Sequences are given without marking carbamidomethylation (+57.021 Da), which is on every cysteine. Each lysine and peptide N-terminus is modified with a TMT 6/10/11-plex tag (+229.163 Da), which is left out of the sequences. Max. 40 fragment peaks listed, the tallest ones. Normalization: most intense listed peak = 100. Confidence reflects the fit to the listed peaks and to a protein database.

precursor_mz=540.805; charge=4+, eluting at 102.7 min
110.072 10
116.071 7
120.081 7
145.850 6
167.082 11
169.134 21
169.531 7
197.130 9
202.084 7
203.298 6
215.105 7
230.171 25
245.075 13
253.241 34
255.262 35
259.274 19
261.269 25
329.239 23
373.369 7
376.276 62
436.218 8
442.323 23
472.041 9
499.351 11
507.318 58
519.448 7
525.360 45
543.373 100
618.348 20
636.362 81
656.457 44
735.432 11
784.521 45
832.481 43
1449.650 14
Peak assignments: 376.276 y1 +K | 507.318 y2 +M | 636.362 y3 +E | 735.432 y4 +V | 832.481 y5 +P | 329.239 b1 +V | 442.323 b2 +I | 543.373 b3 +T | 656.457 b4 +I | 784.521 b5 +Q | 618.348 y3-H2O | 525.360 b3-H2O | 169.134 internal PV-CO | 197.130 internal PV | 202.084 internal NS | 215.105 internal VD | 245.075 internal DE | 230.171 cleaved tag
Best hit: VITIQVDENSPVEMK
Match probability: 0.99
Other candidates: none close
PTMs: only the fixed ones; Bond coverage: 10 of 14; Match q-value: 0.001; Taxon: Mus musculus; Residues the ladder does not order: V6-S10

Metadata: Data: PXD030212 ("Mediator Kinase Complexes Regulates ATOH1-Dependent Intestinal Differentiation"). Origin (species): Mus musculus. Organoids lysed in NTEN buffer with protease/phosphatase inhibitors; immunoprecipitation with MED1, MED12, ARID1A or IgG on Protein A/G Dynabeads; TMT isobaric labelling; MS2 acquisition on Orbitrap Exploris 480. The sample: material: small intestinal organoids. Proteins were digested with trypsin. Spectra were acquired on Orbitrap Exploris 480.